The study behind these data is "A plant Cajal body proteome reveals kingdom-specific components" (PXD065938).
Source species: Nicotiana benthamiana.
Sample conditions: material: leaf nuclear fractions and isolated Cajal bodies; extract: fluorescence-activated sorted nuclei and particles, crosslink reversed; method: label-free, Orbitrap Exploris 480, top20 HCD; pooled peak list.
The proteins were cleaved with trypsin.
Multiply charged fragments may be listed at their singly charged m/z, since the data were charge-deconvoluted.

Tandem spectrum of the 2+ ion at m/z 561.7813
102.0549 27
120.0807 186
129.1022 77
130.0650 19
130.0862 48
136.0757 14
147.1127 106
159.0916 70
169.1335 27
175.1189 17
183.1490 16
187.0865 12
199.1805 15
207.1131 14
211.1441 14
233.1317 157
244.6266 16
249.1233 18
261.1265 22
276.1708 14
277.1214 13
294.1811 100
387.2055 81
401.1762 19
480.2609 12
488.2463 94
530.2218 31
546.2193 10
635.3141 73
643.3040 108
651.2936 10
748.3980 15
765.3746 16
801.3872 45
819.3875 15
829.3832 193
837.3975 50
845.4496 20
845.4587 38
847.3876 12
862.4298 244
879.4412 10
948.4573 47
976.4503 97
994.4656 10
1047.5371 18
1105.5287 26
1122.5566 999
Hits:
1. REDELWFK (confident)
Chemical formula: C52H75N13O15
Calculated monoisotopic mass: 1121.5506 Da
Precursor mass error: -2.2 ppm
Bonds covered: 5 of 7
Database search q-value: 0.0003
Observed mass: 1121.548 Da
Peak assignments: 102.0549 -> immonium E, 120.0807 -> immonium F, 129.1022 -> y(1)-H2O, 130.0862 -> y(1)-NH3, 147.1127 -> y(1), 159.0916 -> immonium W, 276.1708 -> y(2)-H2O, 294.1811 -> y(2), 401.1762 -> b(3), 480.2609 -> y(3), 530.2218 -> b(4), 643.3040 -> b(5), 801.3872 -> a(6), 829.3832 -> b(6), 948.4573 -> a(7), 976.4503 -> b(7), 1122.5566 -> precursor